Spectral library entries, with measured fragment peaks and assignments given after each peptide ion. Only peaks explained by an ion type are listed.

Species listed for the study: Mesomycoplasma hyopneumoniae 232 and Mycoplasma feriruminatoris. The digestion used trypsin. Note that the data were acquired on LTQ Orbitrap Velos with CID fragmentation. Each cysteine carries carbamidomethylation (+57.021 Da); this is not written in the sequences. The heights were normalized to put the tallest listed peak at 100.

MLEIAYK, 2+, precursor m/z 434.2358
(310.1701,3.3) (y2)
(381.2043,6.4) (y3)
(487.2707,1.5) (b4)
(494.2903,16.8) (y4)
(558.2723,2.0) (b5)
(605.3292,3.4) (y5-H2O)
(623.3474,100.0) (y5)
(736.4149,38.0) (y6)
(737.4299,10.2) (y6 isotope)
Confidence: 99%

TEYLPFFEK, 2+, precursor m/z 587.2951
(276.1451,1.1) (y2)
(277.1128,2.3) (int(FE))
(394.1573,27.5) (b3)
(507.2269,12.4) (b4)
(667.3458,82.4) (y5)
(780.4510,29.9) (y6)
(943.4932,100.0) (y7)
Confidence: 98%